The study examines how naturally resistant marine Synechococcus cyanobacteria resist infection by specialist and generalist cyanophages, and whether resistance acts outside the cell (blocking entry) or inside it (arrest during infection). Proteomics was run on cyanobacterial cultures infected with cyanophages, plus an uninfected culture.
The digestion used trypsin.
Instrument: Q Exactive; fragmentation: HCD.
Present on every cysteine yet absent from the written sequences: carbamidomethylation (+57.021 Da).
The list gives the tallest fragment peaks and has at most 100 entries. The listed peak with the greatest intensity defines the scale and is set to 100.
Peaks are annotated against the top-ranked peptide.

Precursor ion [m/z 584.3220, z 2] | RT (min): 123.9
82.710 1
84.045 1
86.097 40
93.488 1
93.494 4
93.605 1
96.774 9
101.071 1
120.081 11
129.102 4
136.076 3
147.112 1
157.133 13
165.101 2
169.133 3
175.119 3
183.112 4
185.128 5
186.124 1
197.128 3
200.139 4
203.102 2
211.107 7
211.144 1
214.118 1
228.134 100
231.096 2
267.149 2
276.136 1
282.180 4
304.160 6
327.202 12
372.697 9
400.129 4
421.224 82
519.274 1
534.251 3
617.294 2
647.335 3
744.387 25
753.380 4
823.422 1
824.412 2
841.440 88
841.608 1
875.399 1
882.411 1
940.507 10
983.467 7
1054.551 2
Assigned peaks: 84.045 (immonium E-H2O); 86.097 (immonium L/I); 169.133 (internal VP-CO); 175.119 (y1); 186.124 (internal NV-CO); 197.128 (internal VP); 200.139 (a2); 203.102 (internal TE-CO); 211.107 (b2-NH3); 211.144 (internal PL); 214.118 (internal NV); 228.134 (b2); 231.096 (internal TE); 304.160 (y2); 327.202 (b3); 372.697 (y6++); 421.224 (y7++); 534.251 (y4); 647.335 (y5); 744.387 (y6); 823.422 (y7-H2O); 824.412 (y7-NH3); 841.440 (y7); 940.507 (y8); 1054.551 (y9)
Assignment: INVPPLTEER
Reliability: almost certain, 99%
Modifications: none; Monoisotopic mass: 1166.6295 Da; Precursor error: -0.1 ppm; Share of listed intensity explained: 82%; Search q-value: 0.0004; Residues whose order the peaks leave open: T7-E8